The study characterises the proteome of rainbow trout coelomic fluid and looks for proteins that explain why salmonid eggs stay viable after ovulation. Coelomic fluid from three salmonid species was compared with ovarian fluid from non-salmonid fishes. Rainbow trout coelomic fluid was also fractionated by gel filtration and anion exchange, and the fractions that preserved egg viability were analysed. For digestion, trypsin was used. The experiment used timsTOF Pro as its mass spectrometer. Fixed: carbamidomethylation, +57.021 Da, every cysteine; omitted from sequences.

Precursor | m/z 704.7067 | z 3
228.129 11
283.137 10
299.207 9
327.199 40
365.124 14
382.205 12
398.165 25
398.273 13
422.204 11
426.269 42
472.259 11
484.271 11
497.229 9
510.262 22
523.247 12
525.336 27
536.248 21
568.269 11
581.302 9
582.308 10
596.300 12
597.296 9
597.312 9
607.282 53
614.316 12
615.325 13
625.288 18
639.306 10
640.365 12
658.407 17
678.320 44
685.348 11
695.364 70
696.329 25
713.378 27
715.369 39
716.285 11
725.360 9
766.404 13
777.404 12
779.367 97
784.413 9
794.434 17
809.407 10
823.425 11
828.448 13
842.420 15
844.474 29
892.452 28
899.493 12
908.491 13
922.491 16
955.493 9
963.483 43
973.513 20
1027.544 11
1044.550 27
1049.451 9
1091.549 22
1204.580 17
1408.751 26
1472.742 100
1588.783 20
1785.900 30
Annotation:
422.204,y4
536.248,y5
607.282,y6
678.320,y7
779.367,y8
892.452,y9
963.483,y10
1091.549,y11
1472.742,y15
1785.900,y18
228.129,b3
327.199,b4
426.269,b5
525.336,b6
640.365,b7
794.434,b9
922.491,b10
715.369,y8-CH4SO
828.448,y9-CH4SO
899.493,y10-CH4SO
1027.544,y11-CH4SO
1408.751,y15-CH4SO
299.207,a4
398.273,a5
283.137,int. PGQ
382.205,int. PGQV
398.165,int. DPGQ
510.262,int. PGQVQ
581.302,int. PGQVQA
Candidate peptides:
1. GVAVVVDPGQVQAITAANGM(ox)AK, confident
Elemental formula: C90H154N26O30S
Theoretical neutral mass: 2111.1045 Da
Explained intensity: 60%
Bonds covered: 15 of 21
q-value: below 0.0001
Order not shown by the fragments: G1-A3, P8-G9, G19-K22
Likely co-fragmented peptide: GFCAEGEGLKVEI, 2+, precursor 704.84. Ions: b3 365.124, y6 658.407, y8 844.474, y9 973.513, y10 1044.550, y11 1204.580